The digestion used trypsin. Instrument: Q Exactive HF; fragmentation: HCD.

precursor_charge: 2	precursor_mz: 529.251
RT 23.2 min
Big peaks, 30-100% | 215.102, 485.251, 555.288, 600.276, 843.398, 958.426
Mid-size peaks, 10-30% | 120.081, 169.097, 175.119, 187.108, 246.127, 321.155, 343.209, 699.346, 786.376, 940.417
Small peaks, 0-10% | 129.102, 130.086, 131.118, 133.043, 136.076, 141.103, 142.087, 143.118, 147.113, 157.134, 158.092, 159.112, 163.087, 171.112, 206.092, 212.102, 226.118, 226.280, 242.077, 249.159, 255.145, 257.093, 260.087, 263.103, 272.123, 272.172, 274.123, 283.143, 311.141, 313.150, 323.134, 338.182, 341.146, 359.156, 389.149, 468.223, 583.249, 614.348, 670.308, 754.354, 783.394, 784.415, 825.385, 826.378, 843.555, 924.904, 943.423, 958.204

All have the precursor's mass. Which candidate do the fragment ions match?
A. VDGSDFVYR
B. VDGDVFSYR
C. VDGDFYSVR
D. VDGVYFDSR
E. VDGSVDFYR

Candidate E: VDGSVDFYR. Matched b and y ion counts: 9 for A, 7 for B, 6 for C, 6 for D and 11 for E.

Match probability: 99%
Peak assignments: 843.398 y7+ | 958.426 y8+ | 485.251 y3+ | 600.276 y4+ | 215.102 b2+ | 187.108 a2+ | 175.119 y1+ | 699.346 y5+ | 321.155 y2-NH3+ | 940.417 y8-H2O+ | 786.376 y6+ | 120.081 imm F | 136.076 imm Y | 341.146 b4-H2O+ | 338.182 y2+ | 242.077 internal-DGS-H2O | 158.092 y1-NH3+ | 272.123 b3+ | 825.385 y7-H2O+ | 260.087 internal-DGS | 583.249 y4-NH3+ | 359.156 b4+ | 283.143 internal-FY-CO | 826.378 y7-NH3+ | 263.103 internal-DF | 468.223 y3-NH3+ | 311.141 internal-FY